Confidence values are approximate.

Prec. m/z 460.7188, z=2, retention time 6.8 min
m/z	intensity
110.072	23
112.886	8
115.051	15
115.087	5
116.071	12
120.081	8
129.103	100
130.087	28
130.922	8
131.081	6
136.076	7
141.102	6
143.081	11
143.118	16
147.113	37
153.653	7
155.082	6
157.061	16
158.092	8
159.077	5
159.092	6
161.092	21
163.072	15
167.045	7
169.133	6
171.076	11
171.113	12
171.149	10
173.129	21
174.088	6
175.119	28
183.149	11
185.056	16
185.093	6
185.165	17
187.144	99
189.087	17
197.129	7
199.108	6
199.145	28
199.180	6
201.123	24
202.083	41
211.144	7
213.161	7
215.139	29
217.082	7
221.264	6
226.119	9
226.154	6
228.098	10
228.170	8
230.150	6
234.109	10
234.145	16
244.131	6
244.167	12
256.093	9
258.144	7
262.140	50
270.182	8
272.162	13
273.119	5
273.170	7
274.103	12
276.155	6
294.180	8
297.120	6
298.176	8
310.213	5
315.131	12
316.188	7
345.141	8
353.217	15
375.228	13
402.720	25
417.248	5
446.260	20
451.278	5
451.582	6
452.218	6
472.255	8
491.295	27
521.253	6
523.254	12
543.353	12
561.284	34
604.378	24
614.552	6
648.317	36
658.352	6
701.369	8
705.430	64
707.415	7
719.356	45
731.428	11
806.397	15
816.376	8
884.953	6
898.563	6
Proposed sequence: SNASDALDK
Confidence: 99%
Competing matches: none in contention
Chemical formula: C36H61N11O17
Theoretical neutral mass: 919.4247 Da
Matched intensity: 32%
Bonds covered: 7 of 8
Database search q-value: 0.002
Termini: one end was not made by the enzyme
Residues whose order the peaks leave open: S1-N2
Annotation:
129.103,y(1)-H2O
130.087,y(1)-NH3
147.113,y(1)
174.088,a(2)
185.056,b(2)-NH3
202.083,b(2)
244.131,y(2)-H2O
256.093,b(3)-NH3
262.140,y(2)
273.119,b(3)
274.103,int(ASD)
345.141,int(ASDA)
375.228,y(3)
446.260,y(4)
561.284,y(5)
648.317,y(6)
719.356,y(7)
816.376,y(8)-NH3

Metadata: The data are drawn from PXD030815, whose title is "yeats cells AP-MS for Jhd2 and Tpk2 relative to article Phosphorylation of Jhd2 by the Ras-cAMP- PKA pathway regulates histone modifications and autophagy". The sample was prepared from Saccharomyces cerevisiae. Sample details: material: affinity-purified protein complexes from cell lysate; medium: YPD rich medium; time: grown to OD600 1.0; extract: anti-FLAG or IgG bead affinity purification, on-bead trypsin digest. Protease for the digest: trypsin. Acquired on Q Exactive HF with HCD.